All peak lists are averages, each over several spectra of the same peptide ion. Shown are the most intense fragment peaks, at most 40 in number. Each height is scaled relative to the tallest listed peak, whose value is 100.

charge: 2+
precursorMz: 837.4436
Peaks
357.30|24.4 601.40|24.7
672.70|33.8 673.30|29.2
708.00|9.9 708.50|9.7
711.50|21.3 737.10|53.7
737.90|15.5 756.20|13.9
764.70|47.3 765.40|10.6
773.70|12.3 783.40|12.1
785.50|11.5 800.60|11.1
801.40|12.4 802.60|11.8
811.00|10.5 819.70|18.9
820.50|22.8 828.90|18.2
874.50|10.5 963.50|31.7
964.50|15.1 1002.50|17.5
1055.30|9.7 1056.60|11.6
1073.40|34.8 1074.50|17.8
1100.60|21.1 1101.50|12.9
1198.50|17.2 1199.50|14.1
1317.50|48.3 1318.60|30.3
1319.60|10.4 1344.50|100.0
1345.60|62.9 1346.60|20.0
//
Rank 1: SNKPFHYQAPFPLK - confident
Molecular formula: C81H116N20O19; Theoretical neutral mass: 1672.8726 Da; Bond coverage: 10 of 13; Protein: Fumarate hydratase class I, aerobic (fumA, P0AC33)
Interpreted peaks: y3 at 357.30 | y5 at 601.40 | y7 at 800.60 | y8 at 963.50 | y9 at 1100.60 | y11 at 1344.50 | y12^2 at 737.10 | b6 at 711.50 | b7 at 874.50 | b8 at 1002.50 | b9 at 1073.40 | b11 at 1317.50 | b12^2 at 708.00 | b13^2 at 764.70 | y7-17 at 783.40 | b9-17 at 1056.60 | y6 or y11^2 at 672.70 | y8 M+1 at 964.50 | b9 M+1 at 1074.50 | y9 M+1 at 1101.50 | b11 M+1 at 1318.60 | y11 M+1 at 1345.60

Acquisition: This one is from Escherichia coli. Fragmentation mode: CID. MS2 resolution: low (0.5 m/z tolerance).